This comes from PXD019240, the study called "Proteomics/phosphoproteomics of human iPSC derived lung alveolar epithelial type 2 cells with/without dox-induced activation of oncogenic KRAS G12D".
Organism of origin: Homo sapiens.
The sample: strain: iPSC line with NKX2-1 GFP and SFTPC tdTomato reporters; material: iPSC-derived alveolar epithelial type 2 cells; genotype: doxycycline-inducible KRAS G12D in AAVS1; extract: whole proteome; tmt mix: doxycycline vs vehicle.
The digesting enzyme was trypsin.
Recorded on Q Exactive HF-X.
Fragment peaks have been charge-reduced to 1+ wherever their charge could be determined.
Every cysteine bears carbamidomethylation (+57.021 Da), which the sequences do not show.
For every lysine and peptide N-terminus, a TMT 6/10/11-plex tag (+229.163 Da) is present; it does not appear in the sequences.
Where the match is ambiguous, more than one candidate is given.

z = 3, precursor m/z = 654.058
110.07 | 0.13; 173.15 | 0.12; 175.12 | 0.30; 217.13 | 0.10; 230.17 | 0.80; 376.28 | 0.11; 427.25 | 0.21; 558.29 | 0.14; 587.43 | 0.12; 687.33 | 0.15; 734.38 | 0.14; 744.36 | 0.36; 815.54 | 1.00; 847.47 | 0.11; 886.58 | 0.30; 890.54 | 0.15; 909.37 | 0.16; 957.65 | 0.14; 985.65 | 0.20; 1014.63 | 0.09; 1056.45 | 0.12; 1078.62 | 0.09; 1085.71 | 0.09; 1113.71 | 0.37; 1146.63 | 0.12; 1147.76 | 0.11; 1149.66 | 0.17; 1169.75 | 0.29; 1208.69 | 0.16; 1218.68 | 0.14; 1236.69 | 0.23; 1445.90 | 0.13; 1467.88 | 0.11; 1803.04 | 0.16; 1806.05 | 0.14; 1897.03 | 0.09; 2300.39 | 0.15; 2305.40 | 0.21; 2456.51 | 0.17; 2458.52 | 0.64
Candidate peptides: {"KIDAVQLSNSTVAR": 0.99}
Modified residues: only the fixed ones
Molecular formula: C79[13C]8H152N22[15N]2O26
Theoretical neutral mass: 1959.1519 Da
Bonds covered: 7 of 13
From protein: Zinc finger BED domain-containing protein 5 (ZBED5, Q49AG3)
Protein positions: 237-250
Organism: Homo sapiens
Observed mass: 1959.152 Da
Fragment matches:
b3 815.54
whole tag 230.17
b6 1113.71
y1 175.12
b4 886.58
b5 985.65
y7 734.38
a5 957.65
b1 587.43
y8 847.47
a6 1085.71